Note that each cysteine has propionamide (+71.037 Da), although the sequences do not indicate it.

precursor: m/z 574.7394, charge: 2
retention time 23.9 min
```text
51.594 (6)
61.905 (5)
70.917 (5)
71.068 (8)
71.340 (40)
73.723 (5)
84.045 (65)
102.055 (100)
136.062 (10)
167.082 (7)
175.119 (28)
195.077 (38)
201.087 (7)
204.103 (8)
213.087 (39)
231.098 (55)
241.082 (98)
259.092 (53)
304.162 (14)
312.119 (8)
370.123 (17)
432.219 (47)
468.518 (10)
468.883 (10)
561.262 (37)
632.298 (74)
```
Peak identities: y1 (175.119); y2 (304.162); y3 (432.219); y4 (561.262); y5 (632.298); b2 (259.092); b2-H2O (241.082); b3-H2O (370.123); a1 (102.055); a2 (231.098); internal-EA (201.087); Imm-E-H2O (84.045)
What it could be:
  EEEEAEQER (99%)
PTMs: none | Precursor error: +1.1 ppm | Species: Homo sapiens | Measured neutral mass: 1147.464 Da | Order taken from the database: none

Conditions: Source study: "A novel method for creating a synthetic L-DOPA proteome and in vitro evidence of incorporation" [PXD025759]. Organism(s): Homo sapiens. SH-SY5Y pellets lysed in urea/thiourea/C7BzO, reduced (TCEP), acrylamide-alkylated, trypsin digested, C18 cleaned; pooled digest reacted with tyrosinase (borate, ascorbate, hydroxylamine, 30 °C 4 h), 3 kDa filtered; nanoLC C18 140 min, Q Exactive Plus DDA top12. The sample was digested using trypsin.